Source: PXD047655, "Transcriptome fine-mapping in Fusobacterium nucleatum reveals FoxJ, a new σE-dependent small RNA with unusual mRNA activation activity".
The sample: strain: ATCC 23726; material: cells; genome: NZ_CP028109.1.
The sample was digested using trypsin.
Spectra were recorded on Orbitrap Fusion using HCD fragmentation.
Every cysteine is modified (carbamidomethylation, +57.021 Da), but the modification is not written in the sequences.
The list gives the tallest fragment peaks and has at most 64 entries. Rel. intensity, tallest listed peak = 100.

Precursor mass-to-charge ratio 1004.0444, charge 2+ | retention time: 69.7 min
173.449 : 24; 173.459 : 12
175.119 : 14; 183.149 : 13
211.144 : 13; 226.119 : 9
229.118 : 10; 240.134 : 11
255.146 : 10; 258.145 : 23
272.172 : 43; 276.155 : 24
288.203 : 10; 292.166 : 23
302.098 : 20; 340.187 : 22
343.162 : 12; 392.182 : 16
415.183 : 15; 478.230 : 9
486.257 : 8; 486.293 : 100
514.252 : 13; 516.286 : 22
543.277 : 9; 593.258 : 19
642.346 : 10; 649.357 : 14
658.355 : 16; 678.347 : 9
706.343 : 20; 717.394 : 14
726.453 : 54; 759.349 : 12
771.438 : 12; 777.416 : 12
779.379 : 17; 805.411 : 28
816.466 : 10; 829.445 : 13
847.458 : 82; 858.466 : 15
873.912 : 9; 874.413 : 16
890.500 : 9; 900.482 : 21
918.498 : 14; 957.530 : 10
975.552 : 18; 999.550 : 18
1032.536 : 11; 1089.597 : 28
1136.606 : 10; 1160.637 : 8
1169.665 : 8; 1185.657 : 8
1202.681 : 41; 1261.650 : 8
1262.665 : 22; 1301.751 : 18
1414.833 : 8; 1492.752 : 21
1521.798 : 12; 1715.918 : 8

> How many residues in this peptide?
Residues: 17.

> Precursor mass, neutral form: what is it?
It comes to 2006.074 Da, via (m/z − 1.00728) × 2.

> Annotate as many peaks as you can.
y2 +EK (276.16), y4 +PL (486.29), y5 +Y (649.36), y7 +PT (847.46), y8 +K (975.55), y9 +N (1089.60), y10 +L (1202.68), y11 +V (1301.75), y12 +L (1414.83), y15 +GED (1715.92), y15++ (858.47), b2 +YK (292.17), b4 +GE (478.23), b5 +D (593.26), b6 +L (706.34), b7 +V (805.41), b8 +L (918.50), b9 +N (1032.54), b10 +K (1160.64), b13 +PTY (1521.80), y2-H2O (258.15), y7-H2O (829.45), y10-NH3 (1185.66), b8-H2O (900.48), a6 (678.35), a7 (777.42), a8 (890.50), int(PL-CO) (183.15), int(PL) (211.14), int(DL) (229.12), int(GED) (302.10), int(PLE) (340.19), int(GEDL) (415.18)

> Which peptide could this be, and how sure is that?
YKGEDLVLNKPTYPLEK
Probability: 99%

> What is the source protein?
ABC transporter, ATP-binding protein (rbsA, D5RDK3), residues 333 to 349.

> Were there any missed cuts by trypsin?
1, C-terminal to K2.